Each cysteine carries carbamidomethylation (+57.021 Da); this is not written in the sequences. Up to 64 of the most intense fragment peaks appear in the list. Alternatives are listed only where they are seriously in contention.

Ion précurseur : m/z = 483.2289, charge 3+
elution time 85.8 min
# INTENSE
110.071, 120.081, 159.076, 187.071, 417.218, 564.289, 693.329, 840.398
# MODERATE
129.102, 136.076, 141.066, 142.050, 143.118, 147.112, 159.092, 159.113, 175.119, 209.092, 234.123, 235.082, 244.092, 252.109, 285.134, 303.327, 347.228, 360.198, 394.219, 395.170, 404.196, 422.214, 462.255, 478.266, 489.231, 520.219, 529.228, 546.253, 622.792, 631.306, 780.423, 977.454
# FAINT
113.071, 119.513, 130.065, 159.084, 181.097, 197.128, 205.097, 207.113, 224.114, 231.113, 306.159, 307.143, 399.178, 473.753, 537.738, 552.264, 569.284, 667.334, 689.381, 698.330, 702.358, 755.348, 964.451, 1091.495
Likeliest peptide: N[Deamidated]AGINHFEFGGGAR
Est. probability: 98%
Formula: C63H90N20O20 | Bond coverage: 10 of 13 | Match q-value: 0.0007
Ions assigned:
110.071 → immonium H
120.081 → immonium F
159.076 → a2
175.119 → y1
187.071 → b2
205.097 → int. FG
224.114 → int. NH-CO
244.092 → b3
252.109 → int. NH
285.134 → int. HF
360.198 → y4
399.178 → int. NHF
417.218 → y5
422.214 → int. GINH
489.231 → y9^2
537.738 → y10-NH3^2
546.253 → y10^2
564.289 → y6
622.792 → y12-NH3^2
631.306 → y12^2
693.329 → y7
755.348 → b7
840.398 → y8
977.454 → y9
1091.495 → y10

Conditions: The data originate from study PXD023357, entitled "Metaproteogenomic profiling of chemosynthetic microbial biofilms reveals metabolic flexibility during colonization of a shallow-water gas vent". Sample conditions: organism: microbial mat metagenome (Epsilon- and Gammaproteobacteria); material: filamentous microbial biofilm; setting: shallow-water marine gas vent, about 3 m depth; extract: total protein, Laemmli buffer and urea, in-gel trypsin digest; method: label-free nanoLC-MS/MS, C18, Q Exactive HF, data-dependent acquisition. Protein digestion was performed with trypsin.